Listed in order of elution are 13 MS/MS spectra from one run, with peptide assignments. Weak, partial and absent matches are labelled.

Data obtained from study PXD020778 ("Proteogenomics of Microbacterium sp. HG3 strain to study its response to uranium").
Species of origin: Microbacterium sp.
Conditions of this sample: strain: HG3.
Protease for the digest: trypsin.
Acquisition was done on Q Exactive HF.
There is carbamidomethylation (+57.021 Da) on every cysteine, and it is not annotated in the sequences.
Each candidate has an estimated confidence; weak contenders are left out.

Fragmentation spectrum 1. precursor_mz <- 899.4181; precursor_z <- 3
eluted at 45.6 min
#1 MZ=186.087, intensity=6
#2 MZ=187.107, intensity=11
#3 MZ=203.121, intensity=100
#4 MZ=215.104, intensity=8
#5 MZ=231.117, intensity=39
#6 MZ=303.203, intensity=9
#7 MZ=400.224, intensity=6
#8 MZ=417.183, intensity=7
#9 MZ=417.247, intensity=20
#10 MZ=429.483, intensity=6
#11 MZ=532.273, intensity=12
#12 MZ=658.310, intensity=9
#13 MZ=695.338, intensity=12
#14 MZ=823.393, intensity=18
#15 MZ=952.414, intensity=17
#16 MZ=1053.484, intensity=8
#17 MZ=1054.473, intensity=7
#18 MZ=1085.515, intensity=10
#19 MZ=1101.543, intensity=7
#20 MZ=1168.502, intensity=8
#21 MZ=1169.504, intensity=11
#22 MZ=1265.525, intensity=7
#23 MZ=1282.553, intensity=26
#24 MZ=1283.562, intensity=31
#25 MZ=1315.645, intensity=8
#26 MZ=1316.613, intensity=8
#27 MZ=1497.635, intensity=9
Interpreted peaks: 187.11: int. VD-CO | 203.12: a2 | 215.10: int. VD | 231.12: b2 | 303.20: y3 | 400.22: y4-NH3 | 417.18: b4 | 417.25: y4 | 532.27: y5 | 658.31: b6 | 695.34: y6 | 823.39: y7 | 1053.48: y9 | 1101.54: b10 | 1168.50: y10 | 1265.53: y11-NH3 | 1282.55: y11 | 1283.56: y11 iso1 | 1315.65: b12
Candidate sequences:
* MVGQ[Deamidated]LQKGEEVDVNDTEQYDNGVK (85%)
* MVGQLQ[Deamidated]KGEEVDVNDTEQYDNGVK (10%)
Protein: Sugar ABC transporter substrate-binding protein (xylF, A0A4Y4BA09)
Position in protein: 313-336
Residues the ladder does not order: M1-V2, G3-Q4, L5-Q6, K7-E10, V11-D12, T16-E17, G22-K24

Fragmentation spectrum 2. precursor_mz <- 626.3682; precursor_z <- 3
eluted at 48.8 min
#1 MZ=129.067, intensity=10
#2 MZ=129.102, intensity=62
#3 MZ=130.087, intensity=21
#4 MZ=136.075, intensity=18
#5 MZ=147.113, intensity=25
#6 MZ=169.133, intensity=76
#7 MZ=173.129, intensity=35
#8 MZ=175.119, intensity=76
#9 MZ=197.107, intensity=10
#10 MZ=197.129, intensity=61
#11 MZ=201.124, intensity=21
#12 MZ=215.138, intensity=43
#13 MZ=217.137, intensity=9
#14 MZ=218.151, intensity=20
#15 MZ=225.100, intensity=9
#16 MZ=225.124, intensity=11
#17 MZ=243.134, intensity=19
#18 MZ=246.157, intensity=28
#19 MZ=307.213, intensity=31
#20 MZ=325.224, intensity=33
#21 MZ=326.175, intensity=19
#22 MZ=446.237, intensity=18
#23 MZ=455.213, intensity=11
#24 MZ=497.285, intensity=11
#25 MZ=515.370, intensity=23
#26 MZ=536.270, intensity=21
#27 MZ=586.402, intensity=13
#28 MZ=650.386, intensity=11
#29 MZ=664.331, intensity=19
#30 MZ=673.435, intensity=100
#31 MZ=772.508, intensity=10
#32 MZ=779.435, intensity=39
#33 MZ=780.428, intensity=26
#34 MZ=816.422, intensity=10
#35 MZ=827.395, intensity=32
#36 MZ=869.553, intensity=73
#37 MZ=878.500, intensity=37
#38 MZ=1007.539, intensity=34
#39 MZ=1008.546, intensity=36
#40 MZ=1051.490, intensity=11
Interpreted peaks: 169.13: int. PV-CO | 175.12: y1 | 197.13: int. PV | 307.21: b3-H2O | 325.22: b3 | 455.21: int. PLDE | 515.37: y4 | 586.40: y5 | 650.39: b6 | 673.44: y6 | 772.51: y7 | 779.44: b7 | 869.55: y8 | 878.50: b8 | 1007.54: b9 | 1008.55: b9 iso1
Candidate sequences:
* KPVPLDEVEPVSAIVKR via the M+1 peak (99%)
Residues the ladder does not order: K1-V3, P4-D6, I14-K16

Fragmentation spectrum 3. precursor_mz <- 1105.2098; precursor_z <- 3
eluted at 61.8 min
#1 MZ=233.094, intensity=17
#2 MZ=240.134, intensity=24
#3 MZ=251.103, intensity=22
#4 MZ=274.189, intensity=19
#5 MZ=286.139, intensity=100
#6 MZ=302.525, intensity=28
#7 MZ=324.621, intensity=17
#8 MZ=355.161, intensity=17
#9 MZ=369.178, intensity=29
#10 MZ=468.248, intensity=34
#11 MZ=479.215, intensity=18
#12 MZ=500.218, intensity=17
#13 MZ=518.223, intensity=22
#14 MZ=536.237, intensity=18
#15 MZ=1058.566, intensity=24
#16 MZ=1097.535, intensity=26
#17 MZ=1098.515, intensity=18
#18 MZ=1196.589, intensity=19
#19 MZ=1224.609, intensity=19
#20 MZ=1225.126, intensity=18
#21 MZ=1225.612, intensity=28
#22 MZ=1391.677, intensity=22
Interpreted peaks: 233.09: int. YS-H2O | 251.10: int. YS | 286.14: b3 | 479.22: int. YSID | 518.22: b5-H2O | 536.24: b5 | 1097.54: y9 | 1196.59: y10 | 1224.61: y23++ | 1225.61: b24++
Candidate sequences:
* EGVYSIDTPPPTASGSLHIGHVFSYTHTDVK via the M+1 peak (60%)
* something else (40%)

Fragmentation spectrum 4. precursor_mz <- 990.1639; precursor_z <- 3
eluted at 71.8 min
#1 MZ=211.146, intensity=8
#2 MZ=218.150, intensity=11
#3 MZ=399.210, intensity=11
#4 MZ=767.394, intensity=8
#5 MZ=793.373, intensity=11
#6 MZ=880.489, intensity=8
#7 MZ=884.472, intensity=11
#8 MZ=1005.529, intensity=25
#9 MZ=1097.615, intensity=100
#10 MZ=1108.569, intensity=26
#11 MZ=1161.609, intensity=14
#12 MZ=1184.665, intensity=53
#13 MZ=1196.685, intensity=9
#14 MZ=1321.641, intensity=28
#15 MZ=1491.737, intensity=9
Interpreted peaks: 211.15: int. PI | 218.15: y2 | 399.21: b4 | 884.47: b8 | 1097.62: y10 | 1108.57: b10 | 1196.69: y11
Candidate sequences:
* AGRNPIFQSHM[Oxidation]WDGSAVPLAENIEIAK via the M+1 peak (50%)
* AGRNPIFQSHMW[Oxidation]DGSAVPLAENIEIAK via the M+1 peak (5%)
* something else (45%)

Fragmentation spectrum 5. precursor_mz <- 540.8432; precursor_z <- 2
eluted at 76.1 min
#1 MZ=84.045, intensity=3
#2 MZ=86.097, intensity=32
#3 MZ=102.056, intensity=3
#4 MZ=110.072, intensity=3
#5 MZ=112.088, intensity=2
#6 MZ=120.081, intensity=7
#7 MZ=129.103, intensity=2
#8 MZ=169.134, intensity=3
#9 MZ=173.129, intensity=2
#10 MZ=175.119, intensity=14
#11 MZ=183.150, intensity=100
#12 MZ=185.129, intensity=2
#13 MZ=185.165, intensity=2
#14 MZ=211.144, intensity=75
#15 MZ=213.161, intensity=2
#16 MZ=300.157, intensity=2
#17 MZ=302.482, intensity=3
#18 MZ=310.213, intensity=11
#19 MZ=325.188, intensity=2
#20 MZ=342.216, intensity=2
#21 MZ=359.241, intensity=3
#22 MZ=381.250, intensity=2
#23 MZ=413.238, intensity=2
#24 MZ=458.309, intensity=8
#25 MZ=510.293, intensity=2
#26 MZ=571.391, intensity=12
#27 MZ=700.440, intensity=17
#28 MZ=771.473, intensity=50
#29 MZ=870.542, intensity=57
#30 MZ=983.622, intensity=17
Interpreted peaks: 84.05: imm. E-H2O | 86.10: imm. L/I | 102.06: imm. E | 112.09: imm. R-NH3 | 175.12: y1 | 183.15: a2 | 185.13: int. AL | 185.17: int. LV-CO | 211.14: b2 | 213.16: int. LV | 300.16: int. VAE | 310.21: b3 | 342.22: y3-NH3 | 359.24: y3 | 381.25: b4 | 413.24: int. LVAE | 458.31: y4 | 510.29: b5 | 571.39: y5 | 700.44: y6 | 771.47: y7 | 870.54: y8 | 983.62: y9
Candidate sequences:
* PLVAEIVALR (99%)
Residues the ladder does not order: A8-L9

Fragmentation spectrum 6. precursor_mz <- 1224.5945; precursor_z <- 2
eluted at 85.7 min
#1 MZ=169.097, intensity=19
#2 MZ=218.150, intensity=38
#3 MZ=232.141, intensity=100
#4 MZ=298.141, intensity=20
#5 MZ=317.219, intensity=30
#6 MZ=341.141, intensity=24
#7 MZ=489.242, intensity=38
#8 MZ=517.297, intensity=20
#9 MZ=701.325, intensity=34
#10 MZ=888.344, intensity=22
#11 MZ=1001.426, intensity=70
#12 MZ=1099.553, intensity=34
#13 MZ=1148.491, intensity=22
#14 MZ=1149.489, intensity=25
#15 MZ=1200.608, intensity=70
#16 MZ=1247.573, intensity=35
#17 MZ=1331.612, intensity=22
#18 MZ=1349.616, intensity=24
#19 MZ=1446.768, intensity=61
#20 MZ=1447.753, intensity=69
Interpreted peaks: 218.15: y2 | 317.22: y3 | 517.30: y5 | 888.34: b8 | 1001.43: b9 | 1099.55: y10 | 1148.49: b10 | 1149.49: b10 iso1 | 1200.61: y11 | 1247.57: b11 | 1331.61: b12-NH3 | 1446.77: y13
Candidate sequences:
* GFTQDDSHLFVTPDQLEAEVAK via the M+1 peak (90%)
Residues the ladder does not order: G1-H8, P13-E17, A18-E19, A21-K22

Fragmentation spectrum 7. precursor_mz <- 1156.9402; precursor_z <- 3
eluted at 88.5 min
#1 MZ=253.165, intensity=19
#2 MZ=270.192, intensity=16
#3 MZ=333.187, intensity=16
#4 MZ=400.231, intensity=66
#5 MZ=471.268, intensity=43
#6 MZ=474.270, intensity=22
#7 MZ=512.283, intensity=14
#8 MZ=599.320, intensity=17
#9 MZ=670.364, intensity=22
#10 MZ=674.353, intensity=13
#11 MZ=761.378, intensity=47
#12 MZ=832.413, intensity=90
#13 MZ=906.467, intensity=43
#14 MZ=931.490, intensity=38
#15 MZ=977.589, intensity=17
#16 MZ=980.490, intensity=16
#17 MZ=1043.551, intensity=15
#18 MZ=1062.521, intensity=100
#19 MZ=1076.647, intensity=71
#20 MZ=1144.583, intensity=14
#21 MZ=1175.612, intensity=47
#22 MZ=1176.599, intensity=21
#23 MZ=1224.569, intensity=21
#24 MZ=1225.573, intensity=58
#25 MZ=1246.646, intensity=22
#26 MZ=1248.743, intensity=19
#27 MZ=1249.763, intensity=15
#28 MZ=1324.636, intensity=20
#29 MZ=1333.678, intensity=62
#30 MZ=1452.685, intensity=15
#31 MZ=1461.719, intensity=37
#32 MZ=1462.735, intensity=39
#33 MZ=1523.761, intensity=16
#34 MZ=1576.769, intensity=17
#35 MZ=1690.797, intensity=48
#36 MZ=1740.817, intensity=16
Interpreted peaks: 253.17: b2-NH3 | 270.19: b2 | 474.27: y4 | 674.35: y6 | 761.38: y7 | 832.41: y8 | 931.49: y9 | 977.59: b10 | 1062.52: y10 | 1076.65: b11 | 1175.61: y11 | 1246.65: y12 | 1248.74: b13 | 1333.68: y13 | 1461.72: y15 | 1462.74: y15 iso1 | 1576.77: y16 | 1690.80: y17
Candidate sequences:
* LRPVVAGGQVVTAGNSSALNDGASAIMVASAEAVER via the M+1 peak (85%)
* something else (15%)
Residues the ladder does not order: L1-R2, P3-V10, T12-A13, G14-L19, G22-A23, A31-E32, A33-R36

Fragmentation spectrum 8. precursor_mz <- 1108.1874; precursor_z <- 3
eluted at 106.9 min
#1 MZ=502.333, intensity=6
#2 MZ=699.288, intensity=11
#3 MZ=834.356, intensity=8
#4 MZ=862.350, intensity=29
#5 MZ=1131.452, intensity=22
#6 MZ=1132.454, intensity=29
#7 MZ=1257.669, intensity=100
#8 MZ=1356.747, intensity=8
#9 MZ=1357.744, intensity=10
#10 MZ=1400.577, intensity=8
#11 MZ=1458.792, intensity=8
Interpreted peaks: 502.33: y4 | 699.29: b7 | 834.36: a8 | 862.35: b8 | 1131.45: b11 | 1132.45: b11 iso1 | 1257.67: y11 | 1356.75: y12 | 1357.74: y12 iso1
Candidate sequences:
* TAACSHAYPGDPGN[Deamidated]FGM[Oxidation]LTVPSDELVDLLTR via the M+1 peak (50%)
* TAACSHAYPGDPGNFGM[Oxidation]LTVPSDELVDLLTR via the M+2 peak (10%)
* something else (40%)

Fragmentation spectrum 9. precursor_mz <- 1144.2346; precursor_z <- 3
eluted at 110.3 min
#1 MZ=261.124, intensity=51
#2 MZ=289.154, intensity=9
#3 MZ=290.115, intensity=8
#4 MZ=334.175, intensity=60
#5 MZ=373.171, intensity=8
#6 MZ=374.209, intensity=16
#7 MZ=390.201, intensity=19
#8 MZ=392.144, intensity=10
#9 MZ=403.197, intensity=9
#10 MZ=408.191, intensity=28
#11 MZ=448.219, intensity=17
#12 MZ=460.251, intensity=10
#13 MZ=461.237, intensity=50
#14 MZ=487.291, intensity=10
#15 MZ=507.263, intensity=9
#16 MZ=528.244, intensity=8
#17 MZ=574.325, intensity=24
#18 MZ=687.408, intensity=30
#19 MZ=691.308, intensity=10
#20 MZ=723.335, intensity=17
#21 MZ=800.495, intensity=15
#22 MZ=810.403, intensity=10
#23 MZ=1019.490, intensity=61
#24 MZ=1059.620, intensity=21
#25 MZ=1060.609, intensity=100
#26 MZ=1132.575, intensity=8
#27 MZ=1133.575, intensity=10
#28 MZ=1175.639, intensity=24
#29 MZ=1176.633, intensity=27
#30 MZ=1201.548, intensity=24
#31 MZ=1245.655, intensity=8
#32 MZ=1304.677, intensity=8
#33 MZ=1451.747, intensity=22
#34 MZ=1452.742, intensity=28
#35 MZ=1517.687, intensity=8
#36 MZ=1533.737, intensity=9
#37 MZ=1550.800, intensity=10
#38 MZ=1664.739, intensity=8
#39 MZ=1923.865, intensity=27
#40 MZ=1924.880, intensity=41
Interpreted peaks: 261.12: int. PY | 334.18: b3 | 373.17: y3-NH3 | 374.21: int. PYI | 390.20: y3 | 392.14: int. FED | 408.19: int. PYF | 448.22: b4 | 461.24: y4 | 487.29: int. PYIL | 507.26: int. PYFV | 528.24: b5-NH3 | 574.33: y5 | 687.41: y6 | 691.31: b6-NH3 | 723.34: int. PYFVTD | 800.50: y7 | 1060.61: y9 | 1175.64: y10 | 1176.63: y10 iso1 | 1304.68: y11 | 1451.75: y12 | 1452.74: y12 iso1 | 1550.80: y13
Candidate sequences:
* GYINPYFVTDPERQEAVFEDPYILIANQ[Deamidated]K (40%)
* GYLNPYFVTDPERQEAVFEDPYILIANQ[Deamidated]K (40%)
* GYINPYFVTDPERQEAVFEDPYILIAN[Deamidated]QK (10%)

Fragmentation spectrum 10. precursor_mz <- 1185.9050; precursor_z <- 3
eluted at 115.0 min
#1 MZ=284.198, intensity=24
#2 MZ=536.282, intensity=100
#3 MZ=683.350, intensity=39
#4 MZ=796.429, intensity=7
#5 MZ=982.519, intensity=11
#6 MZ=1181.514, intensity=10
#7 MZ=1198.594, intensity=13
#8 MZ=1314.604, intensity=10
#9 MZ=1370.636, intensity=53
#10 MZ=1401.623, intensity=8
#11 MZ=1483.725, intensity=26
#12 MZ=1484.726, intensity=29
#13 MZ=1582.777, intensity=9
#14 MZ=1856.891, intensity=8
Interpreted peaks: 284.20: b3 | 536.28: y4 | 683.35: y5 | 796.43: y6 | 982.52: y7 | 1198.59: y9 | 1370.64: y11 | 1483.73: y12 | 1484.73: y12 iso1 | 1582.78: y13
Candidate sequences:
* LAVYPSSHGQEACQVAAAMVLGDTDWLFPTYR via the M+2 peak (85%)
* something else (15%)
Residues the ladder does not order: L1-V3, Y4-M19, G22-D23, T24-D25, P29-R32

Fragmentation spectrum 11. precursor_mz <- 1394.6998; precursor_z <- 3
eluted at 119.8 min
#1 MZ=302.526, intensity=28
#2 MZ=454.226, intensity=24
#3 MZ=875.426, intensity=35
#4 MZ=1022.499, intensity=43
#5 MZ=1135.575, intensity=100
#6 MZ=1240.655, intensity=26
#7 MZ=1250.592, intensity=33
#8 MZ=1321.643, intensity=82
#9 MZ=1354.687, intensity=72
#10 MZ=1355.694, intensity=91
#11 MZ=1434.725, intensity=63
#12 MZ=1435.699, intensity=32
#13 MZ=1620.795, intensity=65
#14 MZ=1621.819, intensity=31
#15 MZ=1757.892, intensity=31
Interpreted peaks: 454.23: b5-H2O | 875.43: y8 | 1022.50: y9 | 1135.58: y10 | 1240.66: b13 | 1250.59: y11 | 1321.64: y12 | 1354.69: b14 | 1355.69: b14 iso1 | 1434.73: y13 | 1620.80: y15 | 1757.89: y16
Candidate sequences:
* EAVTALGGDANKINPLSPAEM[Oxidation]VIDHSVIADLFGSENALER via the M+2 peak (50%)
* EAVTALGGDANKIN[Deamidated]PLSPAEM[Oxidation]VIDHSVIADLFGSENALER via the M+1 peak (30%)
* something else (20%)

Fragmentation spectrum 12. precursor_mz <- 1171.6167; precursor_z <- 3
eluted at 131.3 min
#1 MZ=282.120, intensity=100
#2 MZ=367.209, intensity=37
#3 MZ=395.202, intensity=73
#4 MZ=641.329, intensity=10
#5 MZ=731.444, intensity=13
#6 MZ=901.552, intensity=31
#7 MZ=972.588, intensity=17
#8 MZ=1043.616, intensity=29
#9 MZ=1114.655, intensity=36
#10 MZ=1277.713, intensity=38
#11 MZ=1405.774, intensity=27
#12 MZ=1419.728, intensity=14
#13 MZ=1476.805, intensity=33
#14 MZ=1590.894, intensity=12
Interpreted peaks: 282.12: b3 | 367.21: a4 | 395.20: b4 | 641.33: int. PPFLAD | 731.44: y6 | 901.55: y8 | 972.59: y9 | 1043.62: y10 | 1114.66: y11 | 1277.71: y12 | 1405.77: y13 | 1419.73: b14 | 1476.81: y14
Candidate sequences:
* SHGLPPFLADEVGVDSGLMIAQYAAAGIVSELKR via the M+1 peak (90%)
Protein: Histidine ammonia-lyase (hutH, A0AAJ6ANP9)
Position in protein: 370-403
Residues the ladder does not order: S1-G3, P5-V14, D15-I20, G27-I28, V29-R34

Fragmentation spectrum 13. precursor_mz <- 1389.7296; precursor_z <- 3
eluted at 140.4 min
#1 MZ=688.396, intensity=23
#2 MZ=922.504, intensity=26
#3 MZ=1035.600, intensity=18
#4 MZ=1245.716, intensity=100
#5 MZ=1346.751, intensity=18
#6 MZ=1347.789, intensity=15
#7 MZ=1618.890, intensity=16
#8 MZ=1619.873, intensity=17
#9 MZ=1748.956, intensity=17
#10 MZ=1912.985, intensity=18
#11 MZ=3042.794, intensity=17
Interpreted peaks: 688.40: y6 | 922.50: y8 | 1035.60: y9 | 1245.72: y11 | 1346.75: y12 | 1618.89: y15
Candidate sequences:
* TVGVLEPGIEKVEDYLGIDNLYESANTPLISFLNNSIK via the M+2 peak (55%)
* something else (45%)